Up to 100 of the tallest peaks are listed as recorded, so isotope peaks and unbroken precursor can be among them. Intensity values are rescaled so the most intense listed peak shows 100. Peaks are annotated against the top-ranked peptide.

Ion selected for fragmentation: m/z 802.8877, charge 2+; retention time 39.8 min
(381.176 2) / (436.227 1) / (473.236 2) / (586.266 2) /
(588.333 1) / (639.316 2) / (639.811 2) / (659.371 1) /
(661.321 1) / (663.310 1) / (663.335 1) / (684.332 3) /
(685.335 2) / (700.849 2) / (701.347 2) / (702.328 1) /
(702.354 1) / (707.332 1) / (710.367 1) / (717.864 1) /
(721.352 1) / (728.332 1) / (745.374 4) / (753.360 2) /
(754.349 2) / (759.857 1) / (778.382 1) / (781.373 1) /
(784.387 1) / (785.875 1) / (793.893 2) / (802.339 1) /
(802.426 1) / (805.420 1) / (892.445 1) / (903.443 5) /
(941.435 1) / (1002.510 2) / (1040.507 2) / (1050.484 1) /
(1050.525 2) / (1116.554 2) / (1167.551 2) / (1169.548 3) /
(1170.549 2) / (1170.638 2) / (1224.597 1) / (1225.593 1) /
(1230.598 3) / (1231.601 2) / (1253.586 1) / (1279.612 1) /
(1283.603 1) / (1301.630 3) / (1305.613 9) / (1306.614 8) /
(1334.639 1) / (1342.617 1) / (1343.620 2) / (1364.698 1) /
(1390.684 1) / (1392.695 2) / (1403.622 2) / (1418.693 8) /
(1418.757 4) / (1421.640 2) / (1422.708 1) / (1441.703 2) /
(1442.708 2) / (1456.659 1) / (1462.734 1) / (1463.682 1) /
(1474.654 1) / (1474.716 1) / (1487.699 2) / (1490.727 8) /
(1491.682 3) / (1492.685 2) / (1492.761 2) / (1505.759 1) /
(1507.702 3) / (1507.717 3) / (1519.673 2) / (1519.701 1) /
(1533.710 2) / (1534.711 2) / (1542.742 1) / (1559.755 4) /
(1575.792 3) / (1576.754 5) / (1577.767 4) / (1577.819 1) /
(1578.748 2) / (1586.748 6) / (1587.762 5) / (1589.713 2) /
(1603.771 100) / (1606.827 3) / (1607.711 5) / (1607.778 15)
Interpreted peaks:
y6: 588.333
y7 +A: 659.371
y9 +DE: 903.443
y10 +V: 1002.510
y11 +N: 1116.554
y12 +N: 1230.598
y13 +A: 1301.630
y14++ +V: 700.849
y13-H2O: 1283.603
b6-NH3: 586.266
b12-H2O: 1169.548
parent-H2O++: 793.893
y14++ 13C: 701.347
b12-H2O 13C: 1170.549
y12 13C: 1231.601
First choice: GFVANNVDEAVAAAEK 90%
Modified residues: none
Chemical formula: C69H109N19O25
Calculated mass: 1603.7842 Da
Matched intensity: 10%
Cleavages seen: 8 of 15
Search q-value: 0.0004
Protein: Succinate--CoA ligase [ADP-forming] subunit beta (sucC, A0A3M7L5H1)

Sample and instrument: Species sampled: Chryseobacterium nematophagum. The sample: material: culture supernatant (secreted proteins); genotype: wild type; time: overnight culture; extract: TCA precipitation. Digestion of the proteins employed trypsin. The mass spectrometer was timsTOF HT.